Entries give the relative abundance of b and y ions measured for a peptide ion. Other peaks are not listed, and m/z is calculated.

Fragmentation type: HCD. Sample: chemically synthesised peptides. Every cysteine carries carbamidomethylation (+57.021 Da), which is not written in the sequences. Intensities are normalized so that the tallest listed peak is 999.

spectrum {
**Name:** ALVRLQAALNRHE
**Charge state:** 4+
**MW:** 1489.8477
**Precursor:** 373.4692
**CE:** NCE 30
148.060[240] "y1"
185.128[290] "b2"
278.135[70] "y4^2"
285.119[150] "y2"
334.677[230] "y5^2"
341.224[50] "b6^2"
370.196[150] "y6^2"
376.742[10] "b7^2"
403.227[90] "y10^3"
405.714[80] "y7^2"
436.249[949] "y11^3"
440.298[40] "b4"
441.220[130] "y3"
473.944[200] "y12^3"
526.286[40] "y9^2"
553.382[20] "b5"
555.263[999] "y4"
604.336[110] "y10^2"
653.871[190] "y11^2"
668.347[819] "y5"
681.441[120] "b6"
739.385[290] "y6"
752.478[130] "b7"
810.422[150] "y7"
}

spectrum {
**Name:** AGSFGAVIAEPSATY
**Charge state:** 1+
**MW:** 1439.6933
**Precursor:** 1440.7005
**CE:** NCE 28
283.129[30] "y2"
354.166[20] "y3"
363.166[50] "b4"
420.188[80] "b5"
441.198[10] "y4"
491.225[280] "b6"
538.251[999] "y5"
590.293[749] "b7"
667.293[170] "y6"
703.377[470] "b8"
774.414[360] "b9"
851.415[130] "y8"
903.457[589] "b10"
950.483[30] "y9"
1000.510[20] "b11"
1078.542[10] "y11"
1087.542[30] "b12"
1158.579[60] "b13"
1259.627[50] "b14"
}

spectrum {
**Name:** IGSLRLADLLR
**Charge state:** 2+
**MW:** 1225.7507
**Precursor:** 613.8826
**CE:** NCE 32
171.113[60] "b2"
175.119[490] "y1"
258.145[90] "b3"
288.203[30] "y2"
401.287[879] "y3"
413.743[50] "b8^2"
485.314[30] "y8^2"
516.314[40] "y4"
527.330[70] "b5"
528.830[20] "y9^2"
557.341[20] "y10^2"
587.351[90] "y5"
700.435[160] "y6"
711.451[30] "b7"
826.478[999] "b8"
939.562[220] "b9"
1052.646[260] "b10"
}

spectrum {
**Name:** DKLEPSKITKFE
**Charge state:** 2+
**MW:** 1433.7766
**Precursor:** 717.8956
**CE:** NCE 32
148.060[100] "y1"
244.129[679] "b2"
295.129[470] "y2"
357.213[599] "b3"
423.224[260] "y3"
475.271[180] "y8^2"
486.256[679] "b4"
524.271[250] "y4"
539.793[10] "y9^2"
570.835[170] "b10^2"
583.309[30] "b5"
596.335[60] "y10^2"
637.356[100] "y5"
644.369[280] "b11^2"
660.382[190] "y11^2"
670.341[10] "b6"
765.451[60] "y6"
798.436[60] "b7"
852.483[60] "y7"
911.520[100] "b8"
949.535[999] "y8"
1012.567[100] "b9"
1078.578[230] "y9"
1140.662[130] "b10"
1191.662[200] "y10"
}

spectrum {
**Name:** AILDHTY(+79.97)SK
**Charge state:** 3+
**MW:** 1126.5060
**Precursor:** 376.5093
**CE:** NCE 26
147.113[30] "y1"
185.128[110] "b2"
234.145[40] "y2"
358.144[639] "y5^2"
415.658[390] "y6^2"
472.200[999] "y7^2"
477.174[120] "y3"
528.742[180] "y8^2"
578.222[280] "y4"
715.281[130] "y5"
830.308[110] "y6"
943.392[10] "y7"
}

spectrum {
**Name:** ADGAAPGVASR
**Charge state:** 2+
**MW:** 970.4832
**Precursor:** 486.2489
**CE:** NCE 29
175.119[30] "y1"
187.071[70] "b2"
244.093[190] "b3"
293.669[220] "y6^2"
315.130[190] "b4"
329.188[50] "y7^2"
333.188[40] "y3"
386.167[80] "b5"
432.257[10] "y4"
489.278[60] "y5"
586.331[999] "y6"
657.368[250] "y7"
728.405[40] "y8"
785.426[110] "y9"
900.453[10] "y10"
}

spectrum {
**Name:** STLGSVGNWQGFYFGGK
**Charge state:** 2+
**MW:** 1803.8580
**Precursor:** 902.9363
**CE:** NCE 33
147.113[80] "y1"
189.087[240] "b2"
204.134[170] "y2"
261.156[749] "y3"
302.171[20] "b3"
359.193[120] "b4"
408.224[739] "y4"
446.225[90] "b5"
545.293[20] "b6"
571.287[689] "y5"
680.328[50] "y12^2"
718.356[210] "y6"
775.377[999] "y7"
902.437[70] "b9"
903.436[460] "y8"
1089.515[350] "y9"
1203.558[200] "y10"
1260.580[819] "y11"
1359.648[200] "y12"
1446.680[90] "y13"
1503.702[140] "y14"
}

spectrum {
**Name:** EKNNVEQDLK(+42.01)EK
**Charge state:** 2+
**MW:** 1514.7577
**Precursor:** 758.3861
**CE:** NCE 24
147.113[130] "y1"
258.145[210] "b2"
276.155[210] "y2"
372.188[140] "b3"
446.261[180] "y3"
486.231[70] "b4"
559.345[290] "y4"
585.299[190] "b5"
620.812[20] "b10^2"
629.817[40] "y10^2"
674.372[230] "y5"
685.333[60] "b11^2"
693.865[330] "y11^2"
714.342[90] "b6"
802.430[310] "y6"
842.400[60] "b7"
931.473[999] "y7"
957.427[160] "b8"
1030.542[230] "y8"
1070.511[80] "b9"
1144.584[270] "y9"
1240.617[120] "b10"
1258.627[659] "y10"
1369.659[110] "b11"
}

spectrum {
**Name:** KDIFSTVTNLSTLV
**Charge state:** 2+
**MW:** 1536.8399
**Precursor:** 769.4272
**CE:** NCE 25
244.129[33] "b2"
332.218[166] "y3"
357.213[200] "b3"
419.250[100] "y4"
503.764[100] "b9^2"
504.282[366] "b4"
560.306[633] "b10^2"
591.314[200] "b5"
603.822[966] "b11^2"
646.377[433] "y6"
692.361[366] "b6"
747.425[133] "y7"
791.430[566] "b7"
846.493[33] "y8"
892.477[166] "b8"
1006.520[266] "b9"
1034.573[67] "y10"
1119.604[433] "b10"
1206.636[999] "b11"
}